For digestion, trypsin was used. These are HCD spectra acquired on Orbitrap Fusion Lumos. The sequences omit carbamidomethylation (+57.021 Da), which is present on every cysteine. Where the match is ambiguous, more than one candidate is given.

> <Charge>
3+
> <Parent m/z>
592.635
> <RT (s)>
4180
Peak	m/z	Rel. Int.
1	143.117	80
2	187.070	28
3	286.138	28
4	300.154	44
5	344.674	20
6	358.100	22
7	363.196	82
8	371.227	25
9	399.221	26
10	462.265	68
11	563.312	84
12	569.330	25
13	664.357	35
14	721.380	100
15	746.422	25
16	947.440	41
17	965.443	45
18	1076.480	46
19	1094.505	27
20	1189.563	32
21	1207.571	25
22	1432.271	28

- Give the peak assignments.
  y3 (363.196) | y4 (462.265) | y5 (563.312) | y6 (664.357) | y7 (721.380) | y9 (965.443) | y11 (1207.571) | b4 (399.221) | b6 (569.330) | y9-H2O (947.440) | y10-H2O (1076.480) | y11-H2O (1189.563) | a2 (143.117) | a4 (371.227) | int. DA (187.070) | int. DAV (286.138) | int. LDA (300.154)

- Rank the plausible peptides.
  1) GILDAVLEDEGTTVTSR (high, 98%)

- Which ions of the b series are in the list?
  b4 and b6.

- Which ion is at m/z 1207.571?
  Peak m/z 1207.571 -> y11: the last 11 residues (LEDEGTTVTSR), charge 1+.